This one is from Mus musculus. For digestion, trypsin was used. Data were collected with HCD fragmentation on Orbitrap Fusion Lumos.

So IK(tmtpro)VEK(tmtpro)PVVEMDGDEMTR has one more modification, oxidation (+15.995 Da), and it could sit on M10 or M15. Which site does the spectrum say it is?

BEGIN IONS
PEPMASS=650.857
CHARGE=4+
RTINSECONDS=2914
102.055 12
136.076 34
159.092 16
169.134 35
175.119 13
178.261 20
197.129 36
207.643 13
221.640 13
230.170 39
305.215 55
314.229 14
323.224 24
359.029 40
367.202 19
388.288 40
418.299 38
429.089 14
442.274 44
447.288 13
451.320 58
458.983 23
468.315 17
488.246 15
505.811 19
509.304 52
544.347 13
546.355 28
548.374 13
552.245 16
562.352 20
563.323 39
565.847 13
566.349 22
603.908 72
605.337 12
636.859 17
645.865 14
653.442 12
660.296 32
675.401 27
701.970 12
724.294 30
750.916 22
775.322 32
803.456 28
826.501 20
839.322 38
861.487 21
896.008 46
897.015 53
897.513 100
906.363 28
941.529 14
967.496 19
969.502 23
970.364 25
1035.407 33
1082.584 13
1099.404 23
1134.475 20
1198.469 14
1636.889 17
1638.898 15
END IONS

Agreement with y4 at 552.245, y6 at 724.294 and y7 at 839.322 is found for M15 but not for M10. The modification is on M15: IK(tmtpro)VEK(tmtpro)PVVEMDGDEM(ox)TR.

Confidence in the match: 99%
Identified fragments: 175.119 [y1]; 552.245 [y4]; 724.294 [y6]; 839.322 [y7]; 970.364 [y8]; 1099.404 [y9]; 1198.469 [y10]; 603.908 [b5 2+]; 701.970 [b7 2+]; 468.315 [b7 3+]; 544.347 [b9 3+]; 488.246 [y4-CH4SO]; 660.296 [y6-CH4SO]; 775.322 [y7-CH4SO]; 906.363 [y8-CH4SO]; 1035.407 [y9-CH4SO]; 1134.475 [y10-CH4SO]; 314.229 [b3-H2O 2+]; 102.055 [immonium E]; 305.215 [cleaved tag]